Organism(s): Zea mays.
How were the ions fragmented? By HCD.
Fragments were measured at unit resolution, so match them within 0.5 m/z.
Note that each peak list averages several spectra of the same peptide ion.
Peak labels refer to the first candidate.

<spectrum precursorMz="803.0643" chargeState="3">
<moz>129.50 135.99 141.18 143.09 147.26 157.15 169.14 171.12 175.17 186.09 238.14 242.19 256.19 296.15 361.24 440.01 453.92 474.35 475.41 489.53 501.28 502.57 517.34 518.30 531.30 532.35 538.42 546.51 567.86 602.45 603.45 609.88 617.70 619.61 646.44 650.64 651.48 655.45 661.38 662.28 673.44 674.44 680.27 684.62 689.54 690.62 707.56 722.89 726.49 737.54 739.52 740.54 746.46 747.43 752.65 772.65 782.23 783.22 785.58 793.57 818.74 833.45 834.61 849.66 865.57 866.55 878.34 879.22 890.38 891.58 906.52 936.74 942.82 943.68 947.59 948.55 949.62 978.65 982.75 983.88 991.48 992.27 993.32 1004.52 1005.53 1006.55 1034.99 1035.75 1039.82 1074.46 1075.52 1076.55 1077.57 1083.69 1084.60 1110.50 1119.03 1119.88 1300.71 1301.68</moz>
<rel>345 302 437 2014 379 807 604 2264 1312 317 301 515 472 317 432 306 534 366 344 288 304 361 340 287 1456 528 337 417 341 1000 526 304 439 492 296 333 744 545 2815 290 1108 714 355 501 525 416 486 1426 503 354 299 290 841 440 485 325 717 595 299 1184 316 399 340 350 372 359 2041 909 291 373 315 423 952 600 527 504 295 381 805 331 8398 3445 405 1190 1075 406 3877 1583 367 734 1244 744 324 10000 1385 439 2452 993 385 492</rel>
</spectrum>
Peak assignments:
mz,ion
175.17,y1 +R
361.24,y3 +AD
474.35,y4 +L
531.30,y5 +G
673.44,y7 +AA
833.45,y8 +C[Carbamidomethyl]
890.38,y9 +G
947.59,y10 +G
1004.52,y11 +G
1075.52,y12 +A
1300.71,y15 +PGA
793.57,y17++ +RQ[Deamidated]
878.34,y19++ +GL
942.82,y20++ +E
991.48,y21++ +P
661.38,y21+++
1034.99,y22++ +S
1083.69,y23++ +P
1119.03,y24++ +A
746.46,y24+++
171.12,b2 +AV
242.19,b3 +A
978.65,b10
157.15,y1-H2O
655.45,y7-H2O
982.75,y21-H2O++
143.09,a2
602.45,y6 or y14++
532.35,y5 isotope
1076.55,y12 isotope
Top candidate: AVAPSPEGLRQ[Deamidated]PGAAGGGC[Carbamidomethyl]AAGLADR, probability 99%
PTMs: deamidation on Q11 and carbamidomethylation on C19